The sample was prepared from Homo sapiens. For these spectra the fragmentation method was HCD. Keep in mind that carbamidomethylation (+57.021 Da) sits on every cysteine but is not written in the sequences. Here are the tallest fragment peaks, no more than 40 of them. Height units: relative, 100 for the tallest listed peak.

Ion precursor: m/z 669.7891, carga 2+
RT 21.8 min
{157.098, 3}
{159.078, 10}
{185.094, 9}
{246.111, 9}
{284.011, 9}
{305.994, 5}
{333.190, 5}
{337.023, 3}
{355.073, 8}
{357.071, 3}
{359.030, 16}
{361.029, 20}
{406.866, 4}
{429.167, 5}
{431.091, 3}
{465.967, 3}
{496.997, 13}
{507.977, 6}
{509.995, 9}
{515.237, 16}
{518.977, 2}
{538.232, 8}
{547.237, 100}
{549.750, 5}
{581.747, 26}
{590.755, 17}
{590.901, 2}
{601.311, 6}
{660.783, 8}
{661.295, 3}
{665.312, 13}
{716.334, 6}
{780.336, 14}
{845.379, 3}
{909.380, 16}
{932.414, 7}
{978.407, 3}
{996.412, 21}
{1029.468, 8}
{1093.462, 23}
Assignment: TGSPSEDGM(ox)QSAR
Posterior probability: 0.99
Runners-up: -
Modified residues: oxidation on M9; Chemical formula: C50H83N17O24S; Theoretical neutral mass: 1337.5518 Da; Precursor mass error: +8.9 ppm; Bonds covered: 7 of 12; Source protein: Periodic tryptophan protein 1 homolog (PWP1, Q13610); Protein's organism: Homo sapiens; Order not fixed by the main ion series: T1-G2, G8-Q10, S11-R13
Interpreted peaks: 157.098 = int SP-CO; 159.078 = b2+; 185.094 = int SP; 246.111 = b3+; 333.190 = y3+; 429.167 = int PSED; 515.237 = y10-CH4SO++; 538.232 = y10-H2O++; 547.237 = y10++; 581.747 = y11-H2O++; 590.755 = y11++; 601.311 = y6-CH4SO+; 660.783 = p-H2O++; 665.312 = y6+; 716.334 = y7-CH4SO+; 780.336 = y7+; 845.379 = y8-CH4SO+; 909.380 = y8+; 932.414 = y9-CH4SO+; 978.407 = y9-H2O+; 996.412 = y9+; 1029.468 = y10-CH4SO+; 1093.462 = y10+